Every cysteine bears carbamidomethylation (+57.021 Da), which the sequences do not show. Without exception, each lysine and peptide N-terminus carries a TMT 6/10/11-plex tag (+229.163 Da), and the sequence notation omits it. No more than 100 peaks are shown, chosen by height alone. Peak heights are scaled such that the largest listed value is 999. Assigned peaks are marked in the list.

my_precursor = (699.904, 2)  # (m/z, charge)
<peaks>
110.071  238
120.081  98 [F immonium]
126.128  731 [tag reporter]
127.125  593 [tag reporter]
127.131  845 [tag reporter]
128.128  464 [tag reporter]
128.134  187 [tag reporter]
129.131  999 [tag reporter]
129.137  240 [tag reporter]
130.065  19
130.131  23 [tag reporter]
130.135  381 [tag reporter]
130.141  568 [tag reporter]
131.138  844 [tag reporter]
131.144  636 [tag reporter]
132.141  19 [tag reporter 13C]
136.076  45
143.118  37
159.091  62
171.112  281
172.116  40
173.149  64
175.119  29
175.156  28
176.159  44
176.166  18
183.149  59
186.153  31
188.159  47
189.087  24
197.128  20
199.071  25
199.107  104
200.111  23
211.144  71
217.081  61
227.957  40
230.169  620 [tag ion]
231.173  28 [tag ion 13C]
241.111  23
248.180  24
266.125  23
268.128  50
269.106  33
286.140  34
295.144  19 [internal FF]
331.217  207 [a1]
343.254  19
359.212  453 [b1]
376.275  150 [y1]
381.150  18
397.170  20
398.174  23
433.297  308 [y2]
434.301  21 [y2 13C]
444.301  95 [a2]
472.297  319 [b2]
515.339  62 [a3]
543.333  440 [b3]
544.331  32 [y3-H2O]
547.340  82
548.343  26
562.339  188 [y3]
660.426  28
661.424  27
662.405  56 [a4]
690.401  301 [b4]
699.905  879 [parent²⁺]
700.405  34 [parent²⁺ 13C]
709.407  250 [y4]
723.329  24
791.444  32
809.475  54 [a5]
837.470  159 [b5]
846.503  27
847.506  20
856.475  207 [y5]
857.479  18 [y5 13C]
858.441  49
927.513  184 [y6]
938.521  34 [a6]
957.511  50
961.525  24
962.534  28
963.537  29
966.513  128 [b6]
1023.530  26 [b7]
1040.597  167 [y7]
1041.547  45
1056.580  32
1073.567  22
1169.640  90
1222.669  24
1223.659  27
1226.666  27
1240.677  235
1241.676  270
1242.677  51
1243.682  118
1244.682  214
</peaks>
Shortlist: {"ELAFFEGK": "99%"}
Mods: only the fixed ones
Intensity explained: 79%
Bonds covered: 7 of 7
Neutral mass: 1397.793 Da
Order taken from the database: none

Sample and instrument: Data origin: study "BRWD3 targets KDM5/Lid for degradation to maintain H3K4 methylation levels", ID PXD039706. Species: Drosophila melanogaster. Conditions of this sample: material: embryos; time: 18-24 h after egg laying; extract: anti-HA immunoprecipitation; mixed conditions: BRWD3-HA IP and Oregon-R control IP, 3 replicates each. The digesting enzyme was trypsin. Measured on Orbitrap Fusion (HCD).